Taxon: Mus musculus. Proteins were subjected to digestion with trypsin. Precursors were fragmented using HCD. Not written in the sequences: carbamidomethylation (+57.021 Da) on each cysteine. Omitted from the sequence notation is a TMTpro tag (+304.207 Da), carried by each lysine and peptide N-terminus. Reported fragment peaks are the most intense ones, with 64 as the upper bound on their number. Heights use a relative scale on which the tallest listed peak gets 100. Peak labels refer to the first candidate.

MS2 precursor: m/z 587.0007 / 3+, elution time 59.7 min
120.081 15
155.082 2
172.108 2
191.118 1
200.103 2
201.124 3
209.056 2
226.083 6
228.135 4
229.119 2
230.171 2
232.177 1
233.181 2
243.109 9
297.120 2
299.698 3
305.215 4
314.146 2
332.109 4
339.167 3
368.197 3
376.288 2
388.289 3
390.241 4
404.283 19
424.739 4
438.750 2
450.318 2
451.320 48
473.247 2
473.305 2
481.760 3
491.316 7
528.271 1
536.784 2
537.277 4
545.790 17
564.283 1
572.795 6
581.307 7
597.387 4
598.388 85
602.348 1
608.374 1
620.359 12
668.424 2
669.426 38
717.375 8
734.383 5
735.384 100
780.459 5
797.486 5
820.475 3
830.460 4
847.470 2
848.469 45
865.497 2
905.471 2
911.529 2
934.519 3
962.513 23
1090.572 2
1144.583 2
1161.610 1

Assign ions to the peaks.
y1 (451.32) | y2 (598.39) | y2²⁺ (299.70) | y3 (669.43) | y4 (797.49) | y5 (911.53) | b1 (404.28) | b2 (491.32) | b3 (620.36) | b4 (735.38) | b5 (848.47) | b6 (962.51) | b7 (1090.57) | b8 (1161.61) | y4-NH3 (780.46) | b2-H2O (473.31) | b3-H2O (602.35) | b4-H2O (717.38) | b5-H2O (830.46) | b8-NH3 (1144.58) | a1 (376.29) | a5 (820.48) | a6 (934.52) | int. QA-CO (172.11) | int. QA (200.10) | int. DL-CO (201.12) | int. LN (228.14) | int. DL (229.12) | int. NQ (243.11) | int. NQA (314.15) | int. SED (332.11) | immonium F (120.08) | whole tag (305.22)

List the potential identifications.
VSEDLNQAFK
Confidence: 99%

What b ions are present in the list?
b1, b2, b3, b4, b5, b6, b7 and b8.

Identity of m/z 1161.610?
That's b8 at m/z 1161.610, in other words the first 8 residues (VSEDLNQA), charge 1+.

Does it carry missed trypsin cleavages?
The peptide contains none.

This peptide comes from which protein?
Cullin-5 (Cul5, Q9D5V5), residues 502 to 511.